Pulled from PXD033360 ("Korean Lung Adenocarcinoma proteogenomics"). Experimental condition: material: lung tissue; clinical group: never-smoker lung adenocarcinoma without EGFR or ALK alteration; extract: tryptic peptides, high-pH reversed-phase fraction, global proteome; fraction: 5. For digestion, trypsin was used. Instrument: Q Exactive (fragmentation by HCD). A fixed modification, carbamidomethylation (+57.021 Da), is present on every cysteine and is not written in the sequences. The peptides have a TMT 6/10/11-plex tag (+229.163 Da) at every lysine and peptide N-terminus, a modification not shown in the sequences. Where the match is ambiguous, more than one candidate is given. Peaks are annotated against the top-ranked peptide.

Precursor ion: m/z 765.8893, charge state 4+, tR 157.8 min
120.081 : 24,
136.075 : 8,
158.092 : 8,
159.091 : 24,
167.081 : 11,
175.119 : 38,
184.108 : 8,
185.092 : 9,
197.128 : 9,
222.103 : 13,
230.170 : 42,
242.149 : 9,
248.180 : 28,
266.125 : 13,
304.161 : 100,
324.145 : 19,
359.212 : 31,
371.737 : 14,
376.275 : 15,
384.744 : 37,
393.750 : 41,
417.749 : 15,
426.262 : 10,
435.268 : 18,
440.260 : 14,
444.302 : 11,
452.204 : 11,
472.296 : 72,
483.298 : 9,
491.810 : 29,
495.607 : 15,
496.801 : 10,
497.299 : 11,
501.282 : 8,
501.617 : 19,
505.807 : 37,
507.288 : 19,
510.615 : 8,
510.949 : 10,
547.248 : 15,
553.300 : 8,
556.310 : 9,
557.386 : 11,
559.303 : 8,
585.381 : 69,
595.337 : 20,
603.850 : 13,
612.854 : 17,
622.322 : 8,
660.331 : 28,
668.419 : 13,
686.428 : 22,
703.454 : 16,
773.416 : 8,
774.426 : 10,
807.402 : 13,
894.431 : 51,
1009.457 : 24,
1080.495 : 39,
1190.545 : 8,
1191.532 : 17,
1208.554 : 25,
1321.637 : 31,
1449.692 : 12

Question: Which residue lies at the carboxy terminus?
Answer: It is arginine (R).

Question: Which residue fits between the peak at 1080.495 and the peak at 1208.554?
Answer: Observed difference: 128.059. Matching residue: glutamine (Q). Residue mass: 128.059.

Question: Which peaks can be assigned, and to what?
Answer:
immonium F: 120.081
y1-NH3: 158.092
immonium W: 159.091
y1: 175.119
tag ion: 230.170
internal-QL: 242.149
internal-HQ: 266.125
y2: 304.161
internal-WH: 324.145
b1: 359.212
a2: 444.302
internal-WHQ: 452.204
b2: 472.296
y4: 547.248
a3: 557.386
b3: 585.381
y5: 660.331
b4-H2O: 668.419
b4: 686.428
y6: 807.402
y7: 894.431
y8: 1009.457
y9: 1080.495
y10-H2O: 1190.545
y10-NH3: 1191.532
y10: 1208.554
y11: 1321.637
y12: 1449.692

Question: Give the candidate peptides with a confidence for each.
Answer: ELLTM(+15.99)QLVDWHQLQADSFIQDER
Certainty: 0.99

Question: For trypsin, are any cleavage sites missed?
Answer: It has none.

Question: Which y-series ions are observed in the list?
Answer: y1, y2, y4, y5, y6, y7, y8, y9, y10, y11 and y12.